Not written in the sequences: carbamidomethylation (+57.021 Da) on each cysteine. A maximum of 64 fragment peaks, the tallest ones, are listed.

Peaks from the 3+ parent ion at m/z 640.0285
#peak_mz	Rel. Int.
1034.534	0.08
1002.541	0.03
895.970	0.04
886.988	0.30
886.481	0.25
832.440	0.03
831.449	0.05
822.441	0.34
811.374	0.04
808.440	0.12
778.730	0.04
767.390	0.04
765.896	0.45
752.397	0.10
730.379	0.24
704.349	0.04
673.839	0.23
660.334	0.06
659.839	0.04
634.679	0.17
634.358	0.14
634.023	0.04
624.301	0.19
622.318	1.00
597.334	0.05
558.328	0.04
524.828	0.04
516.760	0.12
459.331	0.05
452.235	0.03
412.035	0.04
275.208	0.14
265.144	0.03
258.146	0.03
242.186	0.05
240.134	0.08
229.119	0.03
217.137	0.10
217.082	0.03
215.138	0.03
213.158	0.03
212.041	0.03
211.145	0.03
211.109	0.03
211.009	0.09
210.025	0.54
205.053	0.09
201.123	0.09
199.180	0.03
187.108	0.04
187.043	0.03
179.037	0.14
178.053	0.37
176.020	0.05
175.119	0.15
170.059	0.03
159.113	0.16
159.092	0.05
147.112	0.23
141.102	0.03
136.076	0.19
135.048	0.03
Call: RRESSTSVESQVIALKK
Assignment confidence: 0.99
Calculated monoisotopic mass: 1917.0643 Da
Explained intensity: 37%
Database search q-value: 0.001
Protein match: Protein smoothened (smo, P91682)
Residues: 737-753
Measured neutral mass: 1917.064 Da
Order not shown by the fragments: R1-S4, S5-V8, S10-Q11
Ion assignments:
147.112 → y1+
275.208 → y2+
459.331 → y4+
265.144 → b4++
452.235 → b8++
516.760 → b9++
624.301 → b11++
673.839 → b12++
730.379 → b13++
765.896 → b14++
822.441 → b15++
886.481 → b16++
634.023 → p-H2O+++
634.358 → p-NH3+++
886.988 → b16++ 13C

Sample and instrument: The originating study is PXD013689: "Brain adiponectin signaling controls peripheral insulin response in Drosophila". The material is from Drosophila melanogaster. Experimental condition: material: whole larvae lysate; extract: anti-Myc immunoprecipitation. The peptides come from proteins digested with trypsin. Mass spectrometer: Q Exactive.